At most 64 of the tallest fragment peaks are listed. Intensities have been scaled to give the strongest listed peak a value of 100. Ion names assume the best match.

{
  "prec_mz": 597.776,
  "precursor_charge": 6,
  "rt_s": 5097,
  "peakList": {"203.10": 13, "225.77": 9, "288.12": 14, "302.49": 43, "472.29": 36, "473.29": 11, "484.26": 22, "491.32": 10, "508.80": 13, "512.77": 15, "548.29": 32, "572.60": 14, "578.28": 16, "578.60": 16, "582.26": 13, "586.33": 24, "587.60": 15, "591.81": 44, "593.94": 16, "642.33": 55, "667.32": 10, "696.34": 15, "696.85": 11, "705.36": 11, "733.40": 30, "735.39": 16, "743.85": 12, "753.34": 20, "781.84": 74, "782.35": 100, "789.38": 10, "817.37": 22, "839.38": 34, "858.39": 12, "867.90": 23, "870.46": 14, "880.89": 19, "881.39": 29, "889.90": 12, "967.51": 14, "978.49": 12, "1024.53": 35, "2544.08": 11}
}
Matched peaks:
  472.29 y4
  586.33 y5
  733.40 y6
  870.46 y7
  967.51 y8
  484.26 y8++
  1024.53 y9
  512.77 y9++
  548.29 y10++
  591.81 y11++
  642.33 y12++
  753.34 y13++
  781.84 y14++
  817.37 y15++
  867.90 y16++
  578.60 b16+++
  858.39 b16-H2O++
  288.12 internal TEG
  782.35 y14++ isotope
Interpretation: GLTEGLHGFHVHEFGDNTAGC(cys)TSAGPHFNPLSR - weak
Observed mass: 3580.612 Da

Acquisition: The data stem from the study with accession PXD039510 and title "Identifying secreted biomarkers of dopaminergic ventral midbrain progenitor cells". The sample derives from Homo sapiens. Recorded for this sample: method: label-free LC-MS/MS, Q Exactive HF-X. For digestion, trypsin was used. Spectra were acquired by HCD fragmentation.